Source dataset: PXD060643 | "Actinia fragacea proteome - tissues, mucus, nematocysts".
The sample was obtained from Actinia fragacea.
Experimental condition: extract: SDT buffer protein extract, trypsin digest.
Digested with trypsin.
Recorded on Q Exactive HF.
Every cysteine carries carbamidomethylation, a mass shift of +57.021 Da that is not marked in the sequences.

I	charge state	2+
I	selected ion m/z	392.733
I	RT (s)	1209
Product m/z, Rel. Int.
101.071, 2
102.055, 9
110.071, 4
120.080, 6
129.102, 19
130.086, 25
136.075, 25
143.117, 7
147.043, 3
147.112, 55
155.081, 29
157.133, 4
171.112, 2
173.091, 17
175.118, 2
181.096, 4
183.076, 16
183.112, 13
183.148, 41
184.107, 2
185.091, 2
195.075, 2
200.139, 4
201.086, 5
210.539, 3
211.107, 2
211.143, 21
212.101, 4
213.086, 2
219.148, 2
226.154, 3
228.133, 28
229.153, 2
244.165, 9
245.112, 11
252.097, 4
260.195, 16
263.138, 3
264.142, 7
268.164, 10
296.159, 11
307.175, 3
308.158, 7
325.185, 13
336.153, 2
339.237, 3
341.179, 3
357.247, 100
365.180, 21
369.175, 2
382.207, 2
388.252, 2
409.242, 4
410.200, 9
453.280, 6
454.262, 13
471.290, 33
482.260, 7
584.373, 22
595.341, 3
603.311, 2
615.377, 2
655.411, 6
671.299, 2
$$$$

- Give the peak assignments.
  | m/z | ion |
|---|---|
| 147.112 | y1 |
| 260.195 | y2 |
| 357.247 | y3 |
| 471.290 | y4 |
| 584.373 | y5 |
| 655.411 | y6 |
| 201.086 | b2 |
| 129.102 | y1-H2O |
| 130.086 | y1-NH3 |
| 339.237 | y3-H2O |
| 453.280 | y4-H2O |
| 454.262 | y4-NH3 |
| 183.076 | b2-H2O |
| 296.159 | b3-H2O |
| 410.200 | b4-H2O |
| 102.055 | a1 |
| 173.091 | a2 |
| 183.148 | int. PI-CO |
| 184.107 | int. NP-CO |
| 200.139 | int. LN-CO |
| 211.143 | int. PI |
| 212.101 | int. NP |
| 228.133 | int. LN |
| 325.185 | int. LNP |

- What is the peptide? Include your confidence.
  EALNPIK (99%)

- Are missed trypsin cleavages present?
  Missed sites: 0.

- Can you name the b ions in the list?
  b2.

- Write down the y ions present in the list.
  y1, y2, y3, y4, y5 and y6.